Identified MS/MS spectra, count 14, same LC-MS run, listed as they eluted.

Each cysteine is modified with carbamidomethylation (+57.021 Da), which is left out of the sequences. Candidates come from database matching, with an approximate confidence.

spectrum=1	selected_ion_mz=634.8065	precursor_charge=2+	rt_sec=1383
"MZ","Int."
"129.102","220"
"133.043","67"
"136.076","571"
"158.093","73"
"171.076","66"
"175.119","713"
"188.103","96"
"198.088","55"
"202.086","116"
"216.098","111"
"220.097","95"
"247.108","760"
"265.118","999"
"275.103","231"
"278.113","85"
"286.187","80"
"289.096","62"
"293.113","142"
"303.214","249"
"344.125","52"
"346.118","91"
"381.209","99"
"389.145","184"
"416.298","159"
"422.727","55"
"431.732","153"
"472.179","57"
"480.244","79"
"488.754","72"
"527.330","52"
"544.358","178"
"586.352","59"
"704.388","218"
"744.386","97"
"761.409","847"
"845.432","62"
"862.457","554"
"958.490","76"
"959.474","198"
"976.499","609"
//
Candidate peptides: {"EYNTGCQIKR": 0.99}
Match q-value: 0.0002; Source protein: methylaspartate ammonia-lyase (TDE_2235, Q73KI3)
Assigned peaks: 175.12 [y(1)] | 303.21 [y(2)] | 416.30 [y(3)] | 544.36 [y(4)] | 704.39 [y(5)] | 761.41 [y(6)] | 381.21 [y(6)(2+)] | 862.46 [y(7)] | 431.73 [y(7)(2+)] | 976.50 [y(8)] | 488.75 [y(8)(2+)] | 293.11 [b(2)] | 158.09 [y(1)-17] | 286.19 [y(2)-17] | 527.33 [y(4)-17] | 744.39 [y(6)-17] | 845.43 [y(7)-17] | 422.73 [y(7)-18(2+)] | 958.49 [y(8)-18] | 959.47 [y(8)-17] | 480.24 [y(8)-17(2+)] | 275.10 [b(2)-18] | 389.15 [b(3)-18] | 265.12 [a(2)] | 188.10 [internal-NT-28] | 198.09 [internal-NT-18] | 216.10 [internal-NT] | 278.11 [internal-YN] | 289.10 [internal-CQ] | 346.12 [internal-GCQ] | 133.04 [C(cam) immonium] | 136.08 [Y immonium]

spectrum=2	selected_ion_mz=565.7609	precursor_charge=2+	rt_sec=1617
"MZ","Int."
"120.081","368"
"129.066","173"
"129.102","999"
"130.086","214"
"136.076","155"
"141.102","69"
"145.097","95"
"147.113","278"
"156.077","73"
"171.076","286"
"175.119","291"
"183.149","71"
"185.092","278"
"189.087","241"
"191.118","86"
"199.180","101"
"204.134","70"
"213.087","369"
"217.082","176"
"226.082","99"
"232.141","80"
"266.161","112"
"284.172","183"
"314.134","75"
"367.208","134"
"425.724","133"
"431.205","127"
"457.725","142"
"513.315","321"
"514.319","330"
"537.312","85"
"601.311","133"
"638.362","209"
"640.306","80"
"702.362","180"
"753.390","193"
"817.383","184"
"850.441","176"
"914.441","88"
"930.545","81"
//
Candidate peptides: {"TDPDTGIM(+15.99)HK": 0.99}
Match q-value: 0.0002; Source protein: Trans-2-enoyl-CoA reductase [NADH] (fabV, Q73Q47)
Assigned peaks: 147.11 [y(1)] | 284.17 [y(2)] | 431.21 [y(3)] | 601.31 [y(5)] | 702.36 [y(6)] | 817.38 [y(7)] | 914.44 [y(8)] | 457.73 [y(8)(2+)] | 217.08 [b(2)] | 314.13 [b(3)] | 129.10 [y(1)-18] | 130.09 [y(1)-17] | 266.16 [y(2)-18] | 367.21 [y(3)-64] | 537.31 [y(5)-64] | 638.36 [y(6)-64] | 753.39 [y(7)-64] | 850.44 [y(8)-64] | 425.72 [y(8)-64(2+)] | 189.09 [a(2)]

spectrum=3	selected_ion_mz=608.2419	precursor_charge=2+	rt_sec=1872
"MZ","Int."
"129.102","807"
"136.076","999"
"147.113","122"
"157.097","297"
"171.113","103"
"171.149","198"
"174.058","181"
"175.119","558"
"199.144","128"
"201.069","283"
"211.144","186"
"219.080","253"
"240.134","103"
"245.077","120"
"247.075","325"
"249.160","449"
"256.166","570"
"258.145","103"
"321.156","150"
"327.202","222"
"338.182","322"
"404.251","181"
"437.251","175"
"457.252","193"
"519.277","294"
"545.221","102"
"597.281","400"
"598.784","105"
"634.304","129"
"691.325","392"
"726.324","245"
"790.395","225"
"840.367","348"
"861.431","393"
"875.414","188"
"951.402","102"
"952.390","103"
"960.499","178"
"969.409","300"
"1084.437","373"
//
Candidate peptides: {"MDENECVYR": 0.99}
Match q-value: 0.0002; Source protein: Lipoprotein, putative (TDE_0833, Q73PG6)
Assigned peaks: 175.12 [y(1)] | 338.18 [y(2)] | 437.25 [y(3)] | 597.28 [y(4)] | 726.32 [y(5)] | 840.37 [y(6)] | 969.41 [y(7)] | 1084.44 [y(8)] | 247.08 [b(2)] | 321.16 [y(2)-17] | 951.40 [y(7)-18] | 952.39 [y(7)-17] | 219.08 [a(2)] | 245.08 [internal-DE] | 136.08 [Y immonium]

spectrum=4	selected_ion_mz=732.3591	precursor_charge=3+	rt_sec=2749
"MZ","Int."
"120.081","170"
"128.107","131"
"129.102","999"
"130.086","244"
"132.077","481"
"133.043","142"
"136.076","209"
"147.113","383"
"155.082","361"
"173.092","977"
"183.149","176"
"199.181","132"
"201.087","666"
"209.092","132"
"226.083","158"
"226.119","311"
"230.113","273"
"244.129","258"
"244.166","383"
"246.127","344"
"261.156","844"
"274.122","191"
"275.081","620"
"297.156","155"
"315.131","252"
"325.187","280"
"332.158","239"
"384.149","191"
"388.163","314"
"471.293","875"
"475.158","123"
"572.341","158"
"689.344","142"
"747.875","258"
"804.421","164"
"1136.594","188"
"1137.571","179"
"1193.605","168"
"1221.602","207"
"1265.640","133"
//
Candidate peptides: {"AENCIITQEGSKEYTPINK": 0.99}
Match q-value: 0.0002; Source protein: Lipoprotein (TDE_2016, Q73L49)
Assigned peaks: 147.11 [y(1)] | 261.16 [y(2)] | 471.29 [y(4)] | 572.34 [y(5)] | 1136.59 [y(10)] | 1265.64 [y(11)] | 747.88 [y(13)(2+)] | 804.42 [y(14)(2+)] | 201.09 [b(2)] | 315.13 [b(3)] | 475.16 [b(4)] | 129.10 [y(1)-18] | 130.09 [y(1)-17] | 244.13 [y(2)-17] | 173.09 [a(2)] | 230.11 [internal-TQ] | 246.13 [internal-CI-28] | 274.12 [internal-CI] | 275.08 [internal-NC] | 325.19 [internal-PIN] | 388.16 [internal-NCI] | 133.04 [C(cam) immonium] | 136.08 [Y immonium]

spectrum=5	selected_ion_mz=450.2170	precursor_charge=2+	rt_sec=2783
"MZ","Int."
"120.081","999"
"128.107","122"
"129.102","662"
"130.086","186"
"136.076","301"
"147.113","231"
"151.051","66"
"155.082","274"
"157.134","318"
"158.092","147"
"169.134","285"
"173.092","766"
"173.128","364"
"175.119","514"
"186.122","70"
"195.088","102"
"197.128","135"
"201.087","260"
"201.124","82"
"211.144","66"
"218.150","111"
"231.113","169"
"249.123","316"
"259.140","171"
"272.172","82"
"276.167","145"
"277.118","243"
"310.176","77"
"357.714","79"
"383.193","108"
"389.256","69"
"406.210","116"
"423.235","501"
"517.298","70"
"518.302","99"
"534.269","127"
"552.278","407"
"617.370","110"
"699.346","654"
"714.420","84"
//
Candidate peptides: {"AEFEFTR": 0.99}
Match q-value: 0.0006; Source protein: TPR domain protein (TDE_1125, Q73NM7)
Assigned peaks: 175.12 [y(1)] | 276.17 [y(2)] | 423.24 [y(3)] | 552.28 [y(4)] | 699.35 [y(5)] | 201.09 [b(2)] | 158.09 [y(1)-17] | 259.14 [y(2)-17] | 406.21 [y(3)-17] | 534.27 [y(4)-18] | 173.09 [a(2)] | 231.11 [internal-FT-18] | 249.12 [internal-FT] | 277.12 [internal-EF] | 120.08 [F immonium]

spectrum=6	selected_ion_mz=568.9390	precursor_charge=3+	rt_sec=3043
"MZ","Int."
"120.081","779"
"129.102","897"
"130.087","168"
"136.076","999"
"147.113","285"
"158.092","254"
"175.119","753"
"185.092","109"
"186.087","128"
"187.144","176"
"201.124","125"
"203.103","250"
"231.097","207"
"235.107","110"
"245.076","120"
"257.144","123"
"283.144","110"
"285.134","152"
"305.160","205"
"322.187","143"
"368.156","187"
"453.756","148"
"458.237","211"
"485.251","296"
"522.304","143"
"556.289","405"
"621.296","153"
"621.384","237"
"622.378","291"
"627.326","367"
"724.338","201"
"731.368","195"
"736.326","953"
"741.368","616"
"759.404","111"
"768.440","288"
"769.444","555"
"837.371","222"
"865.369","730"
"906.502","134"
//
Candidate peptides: {"TREAYDEVNAAYFR": 0.99}
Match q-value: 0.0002; Source protein: Membrane protein, putative (TDE_1510, Q73MJ8)
Assigned peaks: 175.12 [y(1)] | 322.19 [y(2)] | 485.25 [y(3)] | 556.29 [y(4)] | 627.33 [y(5)] | 741.37 [y(6)] | 458.24 [b(4)] | 621.30 [b(5)] | 736.33 [b(6)] | 865.37 [b(7)] | 158.09 [y(1)-17] | 305.16 [y(2)-17] | 837.37 [a(7)] | 186.09 [internal-NA] | 235.11 [internal-AY] | 245.08 [internal-DE] | 120.08 [F immonium] | 136.08 [Y immonium]

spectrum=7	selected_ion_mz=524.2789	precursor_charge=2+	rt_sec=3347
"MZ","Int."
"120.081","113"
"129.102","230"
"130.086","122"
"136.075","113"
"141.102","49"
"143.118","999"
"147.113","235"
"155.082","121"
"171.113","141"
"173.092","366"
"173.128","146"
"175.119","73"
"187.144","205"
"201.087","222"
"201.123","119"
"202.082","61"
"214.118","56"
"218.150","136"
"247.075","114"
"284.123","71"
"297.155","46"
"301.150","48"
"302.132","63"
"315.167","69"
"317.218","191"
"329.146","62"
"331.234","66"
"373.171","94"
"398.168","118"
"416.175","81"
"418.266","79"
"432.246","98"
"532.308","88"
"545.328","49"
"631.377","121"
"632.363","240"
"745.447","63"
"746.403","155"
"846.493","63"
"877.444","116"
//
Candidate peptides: {"GIMDVNSIAK": 0.99}
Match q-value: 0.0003; Source protein: Citrate lyase, beta subunit (citE, Q73M77)
Assigned peaks: 147.11 [y(1)] | 218.15 [y(2)] | 331.23 [y(3)] | 418.27 [y(4)] | 532.31 [y(5)] | 631.38 [y(6)] | 746.40 [y(7)] | 877.44 [y(8)] | 171.11 [b(2)] | 129.10 [y(1)-18] | 130.09 [y(1)-17] | 201.12 [y(2)-17] | 143.12 [a(2)] | 202.08 [internal-NS] | 214.12 [internal-VN] | 247.08 [internal-MD] | 297.16 [internal-NSI-18] | 301.15 [internal-VNS] | 315.17 [internal-NSI] | 329.15 [internal-DVN] | 416.18 [internal-DVNS]

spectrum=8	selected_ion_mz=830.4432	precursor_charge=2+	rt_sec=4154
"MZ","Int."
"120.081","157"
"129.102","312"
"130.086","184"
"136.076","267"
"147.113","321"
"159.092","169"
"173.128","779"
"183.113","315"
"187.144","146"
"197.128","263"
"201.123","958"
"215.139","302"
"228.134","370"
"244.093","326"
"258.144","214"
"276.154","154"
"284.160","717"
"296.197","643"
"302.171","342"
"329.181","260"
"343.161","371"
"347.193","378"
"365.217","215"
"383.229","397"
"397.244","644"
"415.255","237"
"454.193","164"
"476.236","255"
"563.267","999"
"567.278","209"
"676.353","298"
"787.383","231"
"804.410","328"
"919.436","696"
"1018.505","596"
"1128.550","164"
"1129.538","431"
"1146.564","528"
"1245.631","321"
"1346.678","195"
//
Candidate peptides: {"LSLTVQVDQISEAEK": 0.99}
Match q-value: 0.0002; Source protein: Glyoxalase family protein (TDE_1716, Q73LZ6)
Assigned peaks: 147.11 [y(1)] | 276.15 [y(2)] | 347.19 [y(3)] | 476.24 [y(4)] | 563.27 [y(5)] | 676.35 [y(6)] | 804.41 [y(7)] | 919.44 [y(8)] | 1018.51 [y(9)] | 1146.56 [y(10)] | 1245.63 [y(11)] | 1346.68 [y(12)] | 201.12 [b(2)] | 415.26 [b(4)] | 129.10 [y(1)-18] | 130.09 [y(1)-17] | 258.14 [y(2)-18] | 329.18 [y(3)-18] | 787.38 [y(7)-17] | 1128.55 [y(10)-18] | 1129.54 [y(10)-17] | 183.11 [b(2)-18] | 296.20 [b(3)-18] | 397.24 [b(4)-18] | 173.13 [a(2)] | 187.14 [internal-LT-28] | 197.13 [internal-LT-18] | 215.14 [internal-LT] | 228.13 [internal-VQ] | 244.09 [internal-DQ] | 284.16 [internal-SLT-18] | 302.17 [internal-SLT] | 343.16 [internal-QVD]

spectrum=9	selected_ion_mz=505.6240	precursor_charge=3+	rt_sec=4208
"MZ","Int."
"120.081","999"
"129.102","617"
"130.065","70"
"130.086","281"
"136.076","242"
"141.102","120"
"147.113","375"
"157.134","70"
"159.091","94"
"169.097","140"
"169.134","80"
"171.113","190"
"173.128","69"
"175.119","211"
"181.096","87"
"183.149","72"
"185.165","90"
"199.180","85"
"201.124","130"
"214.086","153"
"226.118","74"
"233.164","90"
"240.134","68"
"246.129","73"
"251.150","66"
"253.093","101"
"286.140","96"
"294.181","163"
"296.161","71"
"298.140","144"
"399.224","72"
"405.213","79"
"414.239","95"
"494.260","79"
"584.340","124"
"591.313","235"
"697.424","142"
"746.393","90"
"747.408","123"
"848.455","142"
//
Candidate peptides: {"LGKDLGLLNPAEFK": 0.99}
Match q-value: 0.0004; Source protein: Aspartate--tRNA(Asp/Asn) ligase (aspS, Q73MC2)
Assigned peaks: 147.11 [y(1)] | 294.18 [y(2)] | 494.26 [y(4)] | 591.31 [y(5)] | 296.16 [y(5)(2+)] | 171.11 [b(2)] | 414.24 [b(4)] | 584.34 [b(6)] | 697.42 [b(7)] | 129.10 [y(1)-18] | 130.09 [y(1)-17] | 405.21 [y(3)-18] | 141.10 [b(3)-18(2+)] | 169.10 [internal-PA] | 286.14 [internal-DLG] | 298.14 [internal-PAE] | 399.22 [internal-DLGL] | 120.08 [F immonium]

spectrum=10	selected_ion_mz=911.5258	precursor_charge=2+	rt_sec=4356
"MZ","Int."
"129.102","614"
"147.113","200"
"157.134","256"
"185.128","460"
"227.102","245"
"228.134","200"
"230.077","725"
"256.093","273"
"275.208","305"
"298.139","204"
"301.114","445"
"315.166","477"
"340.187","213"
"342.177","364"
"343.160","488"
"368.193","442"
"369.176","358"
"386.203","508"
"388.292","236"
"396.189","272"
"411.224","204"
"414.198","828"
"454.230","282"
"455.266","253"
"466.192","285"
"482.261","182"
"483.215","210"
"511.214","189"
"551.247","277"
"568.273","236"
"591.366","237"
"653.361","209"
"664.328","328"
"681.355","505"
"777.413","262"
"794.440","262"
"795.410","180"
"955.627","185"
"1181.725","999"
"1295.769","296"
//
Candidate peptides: {"GGDLALNPELNNLIIKK": 0.99}
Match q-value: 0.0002; Source protein: pyridoxal kinase (thiD, Q73PV3)
Assigned peaks: 147.11 [y(1)] | 275.21 [y(2)] | 388.29 [y(3)] | 955.63 [y(8)] | 1181.73 [y(10)] | 591.37 [y(10)(2+)] | 1295.77 [y(11)] | 230.08 [b(3)] | 343.16 [b(4)] | 414.20 [b(5)] | 129.10 [y(1)-18] | 396.19 [b(5)-18] | 315.17 [a(4)] | 386.20 [a(5)] | 340.19 [internal-PEL] | 342.18 [internal-LNN] | 454.23 [internal-LNPE] | 568.27 [internal-PELNN] | 681.36 [internal-PELNNL]

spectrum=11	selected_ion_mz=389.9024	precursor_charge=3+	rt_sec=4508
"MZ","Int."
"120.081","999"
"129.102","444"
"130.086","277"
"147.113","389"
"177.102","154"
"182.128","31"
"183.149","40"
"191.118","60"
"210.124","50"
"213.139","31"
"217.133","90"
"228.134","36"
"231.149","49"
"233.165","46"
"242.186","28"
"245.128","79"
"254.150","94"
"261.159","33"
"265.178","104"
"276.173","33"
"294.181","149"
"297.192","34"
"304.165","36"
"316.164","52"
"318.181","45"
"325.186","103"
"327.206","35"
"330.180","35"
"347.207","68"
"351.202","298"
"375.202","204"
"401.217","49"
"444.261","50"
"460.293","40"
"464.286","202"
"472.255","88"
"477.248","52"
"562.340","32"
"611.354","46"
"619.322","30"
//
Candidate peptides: {"IKAFPFLGFK": 0.99}
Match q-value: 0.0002; Source protein: Lipoprotein (TDE_0139, Q73RF0)
Assigned peaks: 147.11 [y(1)] | 294.18 [y(2)] | 351.20 [y(3)] | 464.29 [y(4)] | 611.35 [y(5)] | 242.19 [b(2)] | 460.29 [b(4)] | 129.10 [y(1)-18] | 130.09 [y(1)-17] | 276.17 [y(2)-18] | 217.13 [internal-FP-28] | 233.17 [internal-FL-28] | 245.13 [internal-FP] | 261.16 [internal-FL] | 316.16 [internal-AFP] | 318.18 [internal-FLG] | 347.21 [internal-KAF] | 444.26 [internal-KAFP] | 120.08 [F immonium]

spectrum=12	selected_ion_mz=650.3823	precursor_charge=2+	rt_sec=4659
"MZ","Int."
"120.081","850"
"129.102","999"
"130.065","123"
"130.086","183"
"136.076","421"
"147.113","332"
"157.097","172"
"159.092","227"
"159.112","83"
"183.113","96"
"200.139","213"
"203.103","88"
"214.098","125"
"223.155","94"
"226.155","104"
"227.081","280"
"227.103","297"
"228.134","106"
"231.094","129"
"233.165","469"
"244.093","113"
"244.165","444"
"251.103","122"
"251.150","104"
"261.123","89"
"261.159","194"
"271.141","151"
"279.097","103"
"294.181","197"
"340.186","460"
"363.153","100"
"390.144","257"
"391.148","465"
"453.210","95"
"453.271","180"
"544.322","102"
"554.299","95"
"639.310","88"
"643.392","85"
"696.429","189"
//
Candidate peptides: {"LFTELPEILPK": 0.90}
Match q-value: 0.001; Source protein: S-adenosylmethionine:tRNA ribosyltransferase-isomerase (queA, Q73JQ7)
Assigned peaks: 147.11 [y(1)] | 244.17 [y(2)] | 696.43 [y(6)] | 261.16 [b(2)] | 129.10 [y(1)-18] | 130.09 [y(1)-17] | 226.16 [y(2)-18] | 233.17 [a(2)] | 340.19 [internal-ELP] | 453.27 [internal-LPEI] | 120.08 [F immonium]

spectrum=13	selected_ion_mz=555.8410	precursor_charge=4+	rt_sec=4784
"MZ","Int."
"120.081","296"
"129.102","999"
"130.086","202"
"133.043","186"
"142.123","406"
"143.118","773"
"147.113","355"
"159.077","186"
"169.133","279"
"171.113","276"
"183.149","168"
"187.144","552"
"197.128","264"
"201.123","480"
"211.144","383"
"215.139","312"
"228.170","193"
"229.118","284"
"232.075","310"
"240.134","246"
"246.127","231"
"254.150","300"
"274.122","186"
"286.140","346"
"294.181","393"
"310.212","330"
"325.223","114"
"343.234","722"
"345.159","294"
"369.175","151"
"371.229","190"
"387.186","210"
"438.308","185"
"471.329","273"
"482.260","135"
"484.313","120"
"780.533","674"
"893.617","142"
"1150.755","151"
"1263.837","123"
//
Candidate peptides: {"ITGLDIACIIEKLPLVKPVK": 0.90}
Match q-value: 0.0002; Source protein: UDP-N-acetylmuramyl-tripeptide synthetase (murE, Q73PH4)
Assigned peaks: 147.11 [y(1)] | 343.23 [y(3)] | 471.33 [y(4)] | 780.53 [y(7)] | 893.62 [y(8)] | 1150.76 [y(10)] | 1263.84 [y(11)] | 215.14 [b(2)] | 129.10 [y(1)-18] | 130.09 [y(1)-17] | 228.17 [y(2)-18] | 325.22 [y(3)-18] | 197.13 [b(2)-18] | 254.15 [b(3)-18] | 482.26 [b(5)-18] | 187.14 [a(2)] | 286.14 [internal-GLD] | 310.21 [internal-PLV] | 345.16 [internal-IAC] | 371.23 [internal-IEK] | 387.19 [internal-TGLD] | 438.31 [internal-PLVK] | 484.31 [internal-IIEK] | 133.04 [C(cam) immonium]

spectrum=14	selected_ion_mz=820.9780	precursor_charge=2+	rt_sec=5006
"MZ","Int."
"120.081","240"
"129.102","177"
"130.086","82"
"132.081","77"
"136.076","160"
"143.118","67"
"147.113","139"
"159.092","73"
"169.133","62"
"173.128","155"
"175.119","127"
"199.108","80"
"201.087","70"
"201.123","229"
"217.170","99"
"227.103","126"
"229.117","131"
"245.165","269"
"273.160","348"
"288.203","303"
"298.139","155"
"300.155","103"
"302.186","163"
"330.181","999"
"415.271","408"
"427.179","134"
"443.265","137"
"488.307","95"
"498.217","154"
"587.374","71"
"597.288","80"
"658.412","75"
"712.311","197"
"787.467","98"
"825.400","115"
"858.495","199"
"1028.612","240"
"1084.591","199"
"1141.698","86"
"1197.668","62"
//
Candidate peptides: {"TVVEAIGIAASLIDLR": 0.90}
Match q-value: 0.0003; Source protein: glutamate formimidoyltransferase (TDE_0296, Q73QZ7)
Assigned peaks: 175.12 [y(1)] | 288.20 [y(2)] | 787.47 [y(7)] | 858.50 [y(8)] | 1028.61 [y(10)] | 1141.70 [y(11)] | 201.12 [b(2)] | 173.13 [a(2)] | 300.16 [internal-VEA]

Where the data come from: The biological material was derived from Treponema denticola ATCC 35405. Sample details: strain: ATCC 35405. The sample was digested using trypsin. Spectra were acquired on Q Exactive.